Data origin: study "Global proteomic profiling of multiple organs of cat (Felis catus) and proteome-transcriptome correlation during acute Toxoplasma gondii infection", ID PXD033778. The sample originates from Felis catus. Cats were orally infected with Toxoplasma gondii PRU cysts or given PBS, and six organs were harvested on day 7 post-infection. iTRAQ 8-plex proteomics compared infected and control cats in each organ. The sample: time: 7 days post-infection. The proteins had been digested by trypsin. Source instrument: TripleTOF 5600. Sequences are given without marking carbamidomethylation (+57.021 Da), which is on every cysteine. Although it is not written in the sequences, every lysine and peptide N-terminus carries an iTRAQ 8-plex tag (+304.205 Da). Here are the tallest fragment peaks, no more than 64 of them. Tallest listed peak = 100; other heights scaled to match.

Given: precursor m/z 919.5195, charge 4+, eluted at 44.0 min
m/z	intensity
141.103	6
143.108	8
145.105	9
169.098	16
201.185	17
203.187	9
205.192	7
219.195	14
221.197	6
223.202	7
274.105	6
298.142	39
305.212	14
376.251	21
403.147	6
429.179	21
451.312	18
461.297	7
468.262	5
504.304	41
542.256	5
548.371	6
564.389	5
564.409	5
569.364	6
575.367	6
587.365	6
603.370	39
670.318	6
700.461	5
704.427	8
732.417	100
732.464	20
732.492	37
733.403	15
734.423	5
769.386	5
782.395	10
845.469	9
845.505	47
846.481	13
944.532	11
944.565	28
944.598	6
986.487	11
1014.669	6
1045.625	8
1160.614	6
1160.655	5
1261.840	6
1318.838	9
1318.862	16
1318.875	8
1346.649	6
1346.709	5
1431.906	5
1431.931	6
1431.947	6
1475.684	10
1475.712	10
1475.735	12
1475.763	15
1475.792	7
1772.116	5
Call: AQVEIVTDGEEPAEMIQVLGPKPALK
Confidence: firm, 99%
Mods: only the fixed ones
Mass error: -6.6 ppm
Explained intensity: 58%
Backbone bonds with an ion: 16 of 25
Source protein: Gelsolin-like domain-containing protein (CAPG, A0ABI7W0S4)
Species: Felis catus
Residues the ladder does not order: G9-E10, P12-V18, P21-K22, P23-A24
Peak assignments: 451.31 y1 +K | 564.41 y2 +L | 732.49 y4 +PA | 1261.84 y6 +PK | 1318.86 y7 +G | 1431.95 y8 +L | 376.25 b1 +A | 504.30 b2 +Q | 603.37 b3 +V | 732.42 b4 +E | 845.51 b5 +I | 944.57 b6 +V | 1045.63 b7 +T | 1160.66 b8 +D | 1346.71 b10 +GE | 1475.76 b11 +E | 704.43 a4 | 141.10 internal-PA-CO | 169.10 internal-PA | 274.11 internal-TDG | 403.15 internal-TDGE | 429.18 internal-PAEM | 670.32 internal-PAEMIQ | 700.46 internal-LGPK | 305.21 whole tag